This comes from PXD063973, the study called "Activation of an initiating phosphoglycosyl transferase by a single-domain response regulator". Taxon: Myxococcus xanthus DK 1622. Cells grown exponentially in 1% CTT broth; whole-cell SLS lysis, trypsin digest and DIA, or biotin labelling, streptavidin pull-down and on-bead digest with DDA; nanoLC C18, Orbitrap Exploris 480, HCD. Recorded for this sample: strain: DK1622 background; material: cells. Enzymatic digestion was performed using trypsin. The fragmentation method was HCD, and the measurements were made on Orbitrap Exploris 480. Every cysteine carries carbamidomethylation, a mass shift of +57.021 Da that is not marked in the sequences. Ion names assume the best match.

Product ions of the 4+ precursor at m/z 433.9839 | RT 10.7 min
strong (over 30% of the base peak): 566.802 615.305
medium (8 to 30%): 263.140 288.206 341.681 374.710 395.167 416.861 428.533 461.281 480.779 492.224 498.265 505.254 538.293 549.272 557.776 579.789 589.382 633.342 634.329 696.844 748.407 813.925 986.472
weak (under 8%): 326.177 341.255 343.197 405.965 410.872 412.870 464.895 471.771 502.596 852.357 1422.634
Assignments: 748.407: y7, 374.710: y7^2+, 579.789: y11^2+, 615.305: y12^2+, 696.844: y13^2+, 464.895: y13^3+, 341.255: b3, 634.329: y6-17, 505.254: int PHAAQ
ID: LKVYAGDTHPHAAQKP
Assignment confidence: probable
Other contenders: none
Mass error: +0.5 ppm | Protein match: Large ribosomal subunit protein uL13 (rplM, Q1DAU5) | Protein positions: 129-144 | Order taken from the database: L1-V3, G6-H9, P10-P16